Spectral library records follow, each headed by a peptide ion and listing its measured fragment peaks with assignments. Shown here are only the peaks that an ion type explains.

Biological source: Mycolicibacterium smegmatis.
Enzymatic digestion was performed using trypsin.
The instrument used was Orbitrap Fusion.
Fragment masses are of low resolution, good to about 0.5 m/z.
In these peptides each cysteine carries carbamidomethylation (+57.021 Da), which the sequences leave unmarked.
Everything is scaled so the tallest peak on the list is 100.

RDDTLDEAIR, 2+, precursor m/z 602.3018
129.13 -- 14 <a1>
157.08 -- 15 <y1-18>
158.02 -- 16 <y1-17>
175.15 -- 96 <y1>
255.00 -- 9 <b2-17>
271.19 -- 16 <y2-17>
272.18 -- 17 <b2>
359.25 -- 25 <y3>
370.19 -- 9 <b3-17>
387.18 -- 48 <b3>
470.22 -- 12 <b4-18>
488.27 -- 100 <y4 or b4>
593.63 -- 94 <parent-18^2>
699.29 -- 15 <b6-17>
716.38 -- 72 <y6>
717.37 -- 14 <y6 isotope>
817.54 -- 48 <y7>
845.36 -- 42 <b7>
899.47 -- 10 <b8-17>
916.48 -- 41 <b8>
917.46 -- 27 <b8 isotope>
932.47 -- 18 <y8>
1001.48 -- 21 <a9>
1029.56 -- 12 <b9>
1047.49 -- 10 <y9>
Confidence: firm, 99%